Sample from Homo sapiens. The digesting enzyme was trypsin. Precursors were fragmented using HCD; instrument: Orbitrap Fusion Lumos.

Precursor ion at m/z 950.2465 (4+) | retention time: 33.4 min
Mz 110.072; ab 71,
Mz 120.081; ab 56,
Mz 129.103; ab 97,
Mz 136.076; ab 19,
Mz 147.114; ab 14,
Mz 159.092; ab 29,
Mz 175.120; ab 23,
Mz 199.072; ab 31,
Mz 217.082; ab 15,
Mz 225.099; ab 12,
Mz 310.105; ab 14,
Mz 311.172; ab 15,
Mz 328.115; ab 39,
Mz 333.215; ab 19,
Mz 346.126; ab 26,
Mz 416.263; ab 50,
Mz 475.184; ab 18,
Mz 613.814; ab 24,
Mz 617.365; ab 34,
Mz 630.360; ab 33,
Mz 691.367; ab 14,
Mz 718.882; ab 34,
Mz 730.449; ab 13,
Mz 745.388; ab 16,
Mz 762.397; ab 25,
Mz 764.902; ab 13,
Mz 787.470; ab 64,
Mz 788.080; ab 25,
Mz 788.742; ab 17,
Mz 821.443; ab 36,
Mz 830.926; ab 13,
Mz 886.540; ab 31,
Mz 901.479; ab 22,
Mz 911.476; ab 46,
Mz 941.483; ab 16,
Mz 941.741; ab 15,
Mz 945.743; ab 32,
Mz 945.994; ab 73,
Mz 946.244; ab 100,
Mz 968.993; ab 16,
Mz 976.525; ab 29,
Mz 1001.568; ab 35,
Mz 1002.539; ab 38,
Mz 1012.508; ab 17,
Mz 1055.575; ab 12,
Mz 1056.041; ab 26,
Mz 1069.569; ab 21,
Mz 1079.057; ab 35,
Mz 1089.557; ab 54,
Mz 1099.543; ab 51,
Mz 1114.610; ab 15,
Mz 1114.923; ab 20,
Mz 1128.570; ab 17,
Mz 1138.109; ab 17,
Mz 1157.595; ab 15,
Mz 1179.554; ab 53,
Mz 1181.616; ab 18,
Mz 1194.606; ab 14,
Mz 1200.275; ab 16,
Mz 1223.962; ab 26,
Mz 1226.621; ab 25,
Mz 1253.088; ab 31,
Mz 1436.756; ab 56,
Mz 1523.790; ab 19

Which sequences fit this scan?
- KAQENQQIGRVEFLPVNWHSPLHSTGVDVDLQR	high

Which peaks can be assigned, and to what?
175.120 is y(1), 416.263 is y(3), 630.360 is y(5), 745.388 is y(6), 901.479 is y(8), 1089.557 is y(10), 1226.621 is y(11), 613.814 is y(11)++, 1436.756 is y(13), 718.882 is y(13)++, 1523.790 is y(14), 762.397 is y(14)++, 830.926 is y(15)++, 1079.057 is y(19)++, 1157.595 is y(30)+++, 1200.275 is y(31)+++, 1223.962 is y(32)+++, 691.367 is b(12)++, 764.902 is b(13)++, 821.443 is b(14)++, 976.525 is b(17)++, 1069.569 is b(18)++, 1181.616 is b(20)++, 788.080 is b(20)+++, 311.172 is b(3)-NH3, 945.743 is precursor-H2O++++, 945.994 is precursor-NH3++++, 225.099 is HS internal, 110.072 is immonium H, 120.081 is immonium F, 159.092 is immonium W, 946.244 is precursor-NH3++++ 13C

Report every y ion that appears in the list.
y1, y3, y5, y6, y8, y10, y11, y13, y14, y15, y19, y30, y31 and y32.

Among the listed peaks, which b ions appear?
b12, b13, b14, b17, b18 and b20.

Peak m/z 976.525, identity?
m/z 976.525 is due to b(17)++, that is, the first 17 residues (KAQENQQIGRVEFLPVN), charge 2+.